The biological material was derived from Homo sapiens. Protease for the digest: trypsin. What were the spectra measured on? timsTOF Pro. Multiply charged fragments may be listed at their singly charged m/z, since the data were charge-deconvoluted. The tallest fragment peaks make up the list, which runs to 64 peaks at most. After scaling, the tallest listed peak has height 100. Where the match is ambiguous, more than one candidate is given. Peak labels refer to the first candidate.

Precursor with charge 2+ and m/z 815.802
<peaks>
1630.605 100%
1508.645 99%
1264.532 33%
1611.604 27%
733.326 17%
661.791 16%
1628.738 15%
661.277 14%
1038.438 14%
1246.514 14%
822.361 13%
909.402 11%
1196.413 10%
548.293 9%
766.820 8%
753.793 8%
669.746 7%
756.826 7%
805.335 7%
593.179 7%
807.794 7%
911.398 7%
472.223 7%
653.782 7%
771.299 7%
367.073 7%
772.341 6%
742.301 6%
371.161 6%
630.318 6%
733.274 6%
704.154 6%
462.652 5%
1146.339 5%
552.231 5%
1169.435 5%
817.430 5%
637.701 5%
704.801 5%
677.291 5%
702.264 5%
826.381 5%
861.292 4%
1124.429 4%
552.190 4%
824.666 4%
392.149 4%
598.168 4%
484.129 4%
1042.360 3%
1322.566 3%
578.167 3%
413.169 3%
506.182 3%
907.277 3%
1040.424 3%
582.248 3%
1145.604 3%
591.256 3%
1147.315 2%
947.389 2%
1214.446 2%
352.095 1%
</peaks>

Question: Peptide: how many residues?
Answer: The peptide is 13 residues long.

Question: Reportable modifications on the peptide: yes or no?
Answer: Yes. To report: cysteinylation on C1, carbamidomethylation on C9 and carbamidomethylation on C12.

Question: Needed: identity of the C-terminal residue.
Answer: Lysine, symbol K.

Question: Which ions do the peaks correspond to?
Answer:
  548.293 y4
  822.361 y6
  909.402 y7
  1038.438 y8
  1264.532 y10
  661.277 y11++
  704.801 y12++
  367.073 b3
  593.179 b5
  1196.413 b10
  805.335 y6-NH3
  1246.514 y10-H2O
  1630.605 precursor
  371.161 internal-SGPE
  413.169 internal-GPEE

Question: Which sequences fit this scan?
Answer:
1) C[+119.0041]SGPEESNC[+57.0215]LQC[+57.0215]K (high, 90%)

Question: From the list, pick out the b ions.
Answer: b3, b5 and b10.